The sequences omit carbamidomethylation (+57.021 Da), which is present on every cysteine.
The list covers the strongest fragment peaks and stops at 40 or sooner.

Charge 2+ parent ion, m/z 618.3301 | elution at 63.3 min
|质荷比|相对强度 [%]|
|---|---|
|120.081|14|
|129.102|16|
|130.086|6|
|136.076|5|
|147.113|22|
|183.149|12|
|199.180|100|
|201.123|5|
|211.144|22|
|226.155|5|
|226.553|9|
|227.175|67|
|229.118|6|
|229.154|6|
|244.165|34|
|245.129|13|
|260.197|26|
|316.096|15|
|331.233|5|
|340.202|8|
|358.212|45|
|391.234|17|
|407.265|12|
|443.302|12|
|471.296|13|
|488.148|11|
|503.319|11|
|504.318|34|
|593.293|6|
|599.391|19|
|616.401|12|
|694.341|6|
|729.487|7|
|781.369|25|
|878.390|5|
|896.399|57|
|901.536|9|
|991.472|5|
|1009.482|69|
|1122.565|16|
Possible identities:
1. ILIDSTSDFPK (confident, 99%)
PTMs: none
Calculated mass: 1234.6445 Da
Precursor mass error: +0.9 ppm
Cleavages seen: 9 of 10
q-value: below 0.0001
Organism: Fervidobacterium pennivorans
Order not shown by the fragments: S7-D8
Fragment assignments:
ion	m/z
imm. F	120.081
y1-H2O+	129.102
y1-NH3+	130.086
y1+	147.113
a2+	199.180
internal ID-CO	201.123
y2-H2O+	226.155
b2+	227.175
internal ID	229.118
y2+	244.165
internal FP	245.129
y3+	391.234
y5+	593.293
y6+	694.341
y7+	781.369
y8-H2O+	878.390
y8+	896.399
y9-H2O+	991.472
y9+	1009.482
y10+	1122.565
Looks chimeric with: EGM[Oxidation]GNIITAALK, charge 2, m/z 617.33; its peaks: y2+ 260.197, y3+ 331.233, y5+ 503.319, y6+ 616.401, y7+ 729.487

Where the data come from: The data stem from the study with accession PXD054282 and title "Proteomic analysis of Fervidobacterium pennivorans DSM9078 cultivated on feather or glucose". Species of origin: Fervidobacterium pennivorans DSM 9078. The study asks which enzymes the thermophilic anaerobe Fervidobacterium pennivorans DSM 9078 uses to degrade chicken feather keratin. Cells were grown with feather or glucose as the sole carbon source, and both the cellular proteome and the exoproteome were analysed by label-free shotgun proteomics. Experimental condition: strain: DSM 9078; genome: CP003260. The digestion used trypsin. These spectra were measured on Orbitrap Exploris 480.